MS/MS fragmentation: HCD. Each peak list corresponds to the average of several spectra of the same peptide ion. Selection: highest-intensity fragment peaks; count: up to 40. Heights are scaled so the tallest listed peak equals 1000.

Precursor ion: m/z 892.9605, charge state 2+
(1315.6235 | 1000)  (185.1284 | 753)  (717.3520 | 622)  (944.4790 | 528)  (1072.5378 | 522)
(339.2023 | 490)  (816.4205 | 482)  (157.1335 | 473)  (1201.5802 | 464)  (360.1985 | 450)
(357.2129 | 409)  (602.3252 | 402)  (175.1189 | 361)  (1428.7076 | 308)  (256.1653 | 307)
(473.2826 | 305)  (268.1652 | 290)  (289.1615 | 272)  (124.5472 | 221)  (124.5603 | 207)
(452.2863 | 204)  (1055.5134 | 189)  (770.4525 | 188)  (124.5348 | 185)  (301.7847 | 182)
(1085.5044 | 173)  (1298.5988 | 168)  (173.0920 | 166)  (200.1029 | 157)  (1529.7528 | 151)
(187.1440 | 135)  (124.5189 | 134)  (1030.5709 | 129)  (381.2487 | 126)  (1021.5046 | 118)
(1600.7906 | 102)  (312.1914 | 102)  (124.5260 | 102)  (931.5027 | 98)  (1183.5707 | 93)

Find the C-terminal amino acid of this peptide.
Arginine, symbol R.

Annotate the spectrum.
175.1189 [y1 +R]; 289.1615 [y2 +N]; 360.1985 [y3 +A]; 473.2826 [y4 +L]; 602.3252 [y5 +E]; 717.3520 [y6 +D]; 816.4205 [y7 +V]; 944.4790 [y8 +Q]; 1072.5378 [y9 +Q]; 1201.5802 [y10 +E]; 1315.6235 [y11 +N]; 1428.7076 [y12 +L]; 1529.7528 [y13 +T]; 1600.7906 [y14 +A]; 185.1284 [b2 +AL]; 256.1653 [b3 +A]; 357.2129 [b4 +T]; 1055.5134 [y9-NH3]; 1298.5988 [y11-NH3]; 339.2023 [b4-H2O]; 452.2863 [b5-H2O]; 157.1335 [a2]; 173.0920 [int AT]

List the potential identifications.
1. ALATLNEQQVDELANR (very strong)